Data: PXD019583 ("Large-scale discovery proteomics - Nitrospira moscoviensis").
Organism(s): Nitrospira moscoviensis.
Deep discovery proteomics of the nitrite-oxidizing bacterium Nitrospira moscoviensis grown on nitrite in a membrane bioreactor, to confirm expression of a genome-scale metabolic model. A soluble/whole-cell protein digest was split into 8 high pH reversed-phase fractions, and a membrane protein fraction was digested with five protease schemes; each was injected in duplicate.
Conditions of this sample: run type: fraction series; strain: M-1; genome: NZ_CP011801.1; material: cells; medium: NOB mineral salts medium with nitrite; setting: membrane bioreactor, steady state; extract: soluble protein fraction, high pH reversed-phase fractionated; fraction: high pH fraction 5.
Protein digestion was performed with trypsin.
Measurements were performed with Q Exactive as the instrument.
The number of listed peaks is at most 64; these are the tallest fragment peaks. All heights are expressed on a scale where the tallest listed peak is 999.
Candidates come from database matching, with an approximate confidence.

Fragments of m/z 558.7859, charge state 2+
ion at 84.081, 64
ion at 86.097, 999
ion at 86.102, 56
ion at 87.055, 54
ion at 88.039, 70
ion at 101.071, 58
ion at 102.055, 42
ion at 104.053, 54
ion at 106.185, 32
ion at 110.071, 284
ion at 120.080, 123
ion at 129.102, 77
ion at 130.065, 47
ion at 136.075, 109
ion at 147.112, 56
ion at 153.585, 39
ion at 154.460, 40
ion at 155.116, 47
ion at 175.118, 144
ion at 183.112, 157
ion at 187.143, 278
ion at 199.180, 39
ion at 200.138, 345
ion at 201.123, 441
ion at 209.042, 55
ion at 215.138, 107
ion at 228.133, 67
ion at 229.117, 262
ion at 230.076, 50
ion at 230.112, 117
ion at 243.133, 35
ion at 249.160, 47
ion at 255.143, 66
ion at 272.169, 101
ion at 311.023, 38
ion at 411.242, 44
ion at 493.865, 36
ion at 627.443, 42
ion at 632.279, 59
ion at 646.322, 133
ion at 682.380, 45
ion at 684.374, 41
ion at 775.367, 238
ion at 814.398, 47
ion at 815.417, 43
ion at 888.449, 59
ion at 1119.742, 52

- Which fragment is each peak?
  {"86.097": "imm(L/I)", "201.123": "a2", "229.117": "b2", "775.367": "y6", "175.118": "y1", "646.322": "y5", "215.138": "int. IE-CO", "272.169": "y2", "88.039": "a1", "255.143": "y2-NH3", "888.449": "y7", "102.055": "imm(E)", "243.133": "int. IE"}

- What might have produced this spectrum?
  DLIESWTPR [firm, 99%]

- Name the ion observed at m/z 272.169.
  Identity of m/z 272.169: y2 - the last 2 residues (PR), charge 1+.

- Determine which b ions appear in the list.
  b2.

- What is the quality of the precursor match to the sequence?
  -3.5 ppm, based on a calculated m/z of 558.7878.

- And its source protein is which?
  Uncharacterized protein (NITMOv2_3046, A0A0K2GES0), residues 97 to 105.